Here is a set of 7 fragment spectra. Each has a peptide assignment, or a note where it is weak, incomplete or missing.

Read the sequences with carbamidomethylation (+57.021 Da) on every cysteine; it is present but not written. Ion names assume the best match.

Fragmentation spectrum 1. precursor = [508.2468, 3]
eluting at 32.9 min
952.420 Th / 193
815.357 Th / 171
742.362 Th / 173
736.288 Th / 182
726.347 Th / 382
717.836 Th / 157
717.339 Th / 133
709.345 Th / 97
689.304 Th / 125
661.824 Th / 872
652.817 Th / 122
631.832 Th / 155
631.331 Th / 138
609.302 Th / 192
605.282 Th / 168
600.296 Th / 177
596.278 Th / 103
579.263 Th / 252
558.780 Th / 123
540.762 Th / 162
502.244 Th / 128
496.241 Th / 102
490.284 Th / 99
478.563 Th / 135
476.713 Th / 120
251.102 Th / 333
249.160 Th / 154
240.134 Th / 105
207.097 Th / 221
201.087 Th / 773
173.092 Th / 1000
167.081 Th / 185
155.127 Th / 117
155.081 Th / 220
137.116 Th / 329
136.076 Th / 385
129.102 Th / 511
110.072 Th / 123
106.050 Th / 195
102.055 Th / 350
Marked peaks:
106.050  y1
207.097  y2
815.357  y7
952.420  y8
476.713  y8^2+
540.762  y9^2+
605.282  y10^2+
661.824  y11^2+
726.347  y12^2+
201.087  b2
709.345  b12^2+
596.278  y10-H2O^2+
652.817  y11-H2O^2+
717.339  y12-H2O^2+
717.836  y12-NH3^2+
173.092  a2
502.244  p-H2O^3+
102.055  imm. E
110.072  imm. H
136.076  imm. Y
Shortlist:
1. AELEKHGYKMETS (0.99)
PTMs: none
Taxon: Homo sapiens
Measured neutral mass: 1521.719 Da

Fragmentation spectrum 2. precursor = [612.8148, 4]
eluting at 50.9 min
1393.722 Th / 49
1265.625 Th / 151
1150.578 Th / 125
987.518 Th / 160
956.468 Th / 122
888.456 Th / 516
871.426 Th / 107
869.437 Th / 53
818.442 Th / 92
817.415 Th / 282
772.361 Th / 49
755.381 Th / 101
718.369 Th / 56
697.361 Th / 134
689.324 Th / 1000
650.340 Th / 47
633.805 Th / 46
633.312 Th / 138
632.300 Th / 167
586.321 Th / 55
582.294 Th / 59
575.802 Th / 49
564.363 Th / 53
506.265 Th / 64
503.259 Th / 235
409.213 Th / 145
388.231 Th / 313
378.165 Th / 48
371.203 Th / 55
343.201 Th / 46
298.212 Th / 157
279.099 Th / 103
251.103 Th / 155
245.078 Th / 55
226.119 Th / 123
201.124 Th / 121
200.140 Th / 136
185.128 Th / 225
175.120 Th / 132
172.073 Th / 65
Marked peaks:
175.120  y1
388.231  y3
503.259  y4
632.300  y5
689.324  y6
817.415  y7
409.213  y7^2+
888.456  y8
987.518  y9
1150.578  y10
575.802  y10^2+
1265.625  y11
633.312  y11^2+
1393.722  y12
697.361  y12^2+
755.381  y20^3+
185.128  b2
956.468  b9
371.203  y3-NH3
871.426  y8-NH3
582.294  b6-NH3
172.073  internal-NG
200.140  internal-AK
245.078  internal-DE
251.103  internal-DY-CO
279.099  internal-DY
343.201  internal-VKD
378.165  internal-DYV
506.265  internal-VKDY
Shortlist:
1. ALKNGDLDEVKDYVAKGEDVNR (0.99)
PTMs: none
Taxon: Homo sapiens
Measured neutral mass: 2447.230 Da

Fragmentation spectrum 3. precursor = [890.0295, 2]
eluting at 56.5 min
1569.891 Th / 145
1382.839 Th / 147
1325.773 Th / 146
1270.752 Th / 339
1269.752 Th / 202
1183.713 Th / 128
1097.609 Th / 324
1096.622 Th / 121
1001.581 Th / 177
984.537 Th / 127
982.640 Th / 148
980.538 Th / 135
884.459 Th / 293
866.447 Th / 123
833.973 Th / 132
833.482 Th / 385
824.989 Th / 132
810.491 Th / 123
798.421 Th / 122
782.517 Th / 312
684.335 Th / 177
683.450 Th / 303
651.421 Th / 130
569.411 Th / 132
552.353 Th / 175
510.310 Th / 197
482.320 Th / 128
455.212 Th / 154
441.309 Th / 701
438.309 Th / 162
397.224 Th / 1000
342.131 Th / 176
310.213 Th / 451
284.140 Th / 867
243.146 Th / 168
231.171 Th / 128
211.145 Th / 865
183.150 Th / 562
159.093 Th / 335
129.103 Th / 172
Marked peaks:
231.171  y2
441.309  y4
569.411  y5
683.450  y6
782.517  y7
982.640  y9
1269.752  y12
1382.839  y13
833.482  y15^2+
211.145  b2
397.224  b3
510.310  b4
884.459  b8
1096.622  b10
824.989  y15-NH3^2+
866.447  b8-H2O
183.150  a2
243.146  internal-NK
284.140  internal-PW
310.213  internal-PLV
438.309  internal-KPLV
684.335  internal-PWLSEA
159.093  imm. W
Shortlist:
1. IPWLSEASLVNKPLVL (0.99)
PTMs: none
Taxon: Homo sapiens
Measured neutral mass: 1778.044 Da

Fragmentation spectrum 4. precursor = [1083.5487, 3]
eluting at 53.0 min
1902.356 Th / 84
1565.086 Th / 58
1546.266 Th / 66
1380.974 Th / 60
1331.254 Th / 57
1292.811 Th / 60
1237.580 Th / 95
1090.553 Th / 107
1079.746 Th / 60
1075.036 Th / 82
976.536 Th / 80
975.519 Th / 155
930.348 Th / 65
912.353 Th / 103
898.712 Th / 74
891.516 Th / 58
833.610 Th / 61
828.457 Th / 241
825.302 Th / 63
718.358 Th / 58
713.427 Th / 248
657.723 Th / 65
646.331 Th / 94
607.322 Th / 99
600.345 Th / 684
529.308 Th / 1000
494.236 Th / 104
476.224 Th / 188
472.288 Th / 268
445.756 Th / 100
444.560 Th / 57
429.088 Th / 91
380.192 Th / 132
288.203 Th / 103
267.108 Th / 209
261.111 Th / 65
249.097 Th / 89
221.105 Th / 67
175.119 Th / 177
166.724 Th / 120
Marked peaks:
175.119  y1
288.203  y2
472.288  y4
529.308  y5
600.345  y6
713.427  y7
828.457  y8
975.519  y9
1090.553  y10
249.097  internal-EH-H2O
267.108  internal-EH
380.192  internal-EHI
494.236  internal-EHIN
Shortlist:
1. (carb)-AKIKTGYKREHINLGCDMDFDIAGPSIR (0.90)
PTMs: carbamylation on the N-terminus
Taxon: Homo sapiens
Measured neutral mass: 3247.624 Da

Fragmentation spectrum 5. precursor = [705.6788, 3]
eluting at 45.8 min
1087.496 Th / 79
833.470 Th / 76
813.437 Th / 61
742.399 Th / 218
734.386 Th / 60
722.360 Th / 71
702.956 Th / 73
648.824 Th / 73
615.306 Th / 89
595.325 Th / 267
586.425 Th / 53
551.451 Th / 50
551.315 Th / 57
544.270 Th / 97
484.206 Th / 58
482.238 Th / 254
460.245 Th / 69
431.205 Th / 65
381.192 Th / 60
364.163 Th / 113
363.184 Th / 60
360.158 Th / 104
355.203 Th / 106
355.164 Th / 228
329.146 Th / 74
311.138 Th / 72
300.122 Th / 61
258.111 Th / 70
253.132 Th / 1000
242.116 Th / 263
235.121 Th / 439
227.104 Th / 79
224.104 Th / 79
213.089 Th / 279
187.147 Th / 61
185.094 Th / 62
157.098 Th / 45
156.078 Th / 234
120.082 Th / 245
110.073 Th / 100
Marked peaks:
156.078  y1
253.132  y2
381.192  y3
482.238  y4
595.325  y5
742.399  y6
813.437  y7
648.824  y11^2+
722.360  y12^2+
460.245  b5
235.121  y2-H2O
364.163  y3-NH3
363.184  y6-NH3^2+
242.116  b3-H2O
355.203  b4-H2O
157.098  internal-SP-CO
185.094  internal-SP
213.089  internal-PD
227.104  internal-PE
258.111  internal-Q(deam)Q
300.122  internal-SPD
360.158  internal-PDF
484.206  internal-PEQ(deam)Q
110.073  imm. H
120.082  imm. F
Shortlist:
1. ASTLSPDFPEQ(deam)QAFLTQPH (0.55)
2. ASTLSPDFPEQQ(deam)AFLTQPH (0.45)
Taxon: Homo sapiens
Measured neutral mass: 2114.015 Da

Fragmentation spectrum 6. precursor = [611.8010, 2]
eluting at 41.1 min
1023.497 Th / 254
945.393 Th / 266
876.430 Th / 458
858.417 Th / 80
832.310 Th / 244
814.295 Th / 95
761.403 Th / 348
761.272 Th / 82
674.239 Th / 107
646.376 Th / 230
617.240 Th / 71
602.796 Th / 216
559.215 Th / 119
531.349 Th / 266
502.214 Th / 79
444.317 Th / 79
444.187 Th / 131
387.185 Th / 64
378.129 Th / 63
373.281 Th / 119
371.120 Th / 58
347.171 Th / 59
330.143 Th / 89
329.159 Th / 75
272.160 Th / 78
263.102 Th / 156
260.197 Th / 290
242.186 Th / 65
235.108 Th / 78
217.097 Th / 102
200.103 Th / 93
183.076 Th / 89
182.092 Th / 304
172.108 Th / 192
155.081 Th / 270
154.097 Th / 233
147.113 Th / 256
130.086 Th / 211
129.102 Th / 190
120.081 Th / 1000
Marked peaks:
147.113  y1
260.197  y2
373.281  y3
444.317  y4
531.349  y5
646.376  y6
761.403  y7
876.430  y8
1023.497  y9
200.103  b2
347.171  b3
129.102  y1-H2O
130.086  y1-NH3
242.186  y2-H2O
858.417  y8-H2O
182.092  b2-H2O
183.076  b2-NH3
329.159  b3-H2O
330.143  b3-NH3
444.187  b4-H2O
559.215  b5-H2O
674.239  b6-H2O
761.272  b7-H2O
832.310  b8-H2O
945.393  b9-H2O
172.108  a2
602.796  p-H2O^2+
235.108  internal-FD-CO
263.102  internal-FD
272.160  internal-SAL
378.129  internal-FDD
387.185  internal-DSAL
120.081  imm. F
Shortlist:
1. QAFDDDSALLK (0.99)
PTMs: none
Taxon: Homo sapiens
Measured neutral mass: 1221.587 Da

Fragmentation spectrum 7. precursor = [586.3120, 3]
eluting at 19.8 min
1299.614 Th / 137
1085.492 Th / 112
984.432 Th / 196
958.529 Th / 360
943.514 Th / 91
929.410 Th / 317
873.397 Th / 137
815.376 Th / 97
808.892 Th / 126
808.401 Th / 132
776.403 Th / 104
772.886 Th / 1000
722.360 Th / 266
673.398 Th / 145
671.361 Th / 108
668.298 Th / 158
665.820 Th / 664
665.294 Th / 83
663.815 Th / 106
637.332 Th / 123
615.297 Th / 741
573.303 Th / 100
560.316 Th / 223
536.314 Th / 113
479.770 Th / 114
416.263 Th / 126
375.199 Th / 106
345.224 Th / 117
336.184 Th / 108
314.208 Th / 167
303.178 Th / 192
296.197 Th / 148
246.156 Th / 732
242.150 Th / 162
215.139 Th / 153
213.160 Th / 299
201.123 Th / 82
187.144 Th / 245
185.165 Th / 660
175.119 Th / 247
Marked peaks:
175.119  y1
246.156  y2
671.361  y6
336.184  y6^2+
615.297  y12^2+
665.820  y13^2+
722.360  y14^2+
772.886  y15^2+
213.160  b2
314.208  b3
296.197  b3-H2O
185.165  a2
187.144  internal-TI-CO
201.123  internal-VT
215.139  internal-TI
Shortlist:
1. LVTITPTTGSDGRPDAR (0.90)
PTMs: none
Taxon: Homo sapiens
Measured neutral mass: 1755.914 Da

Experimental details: Sample species: Homo sapiens. Precursors were fragmented using HCD.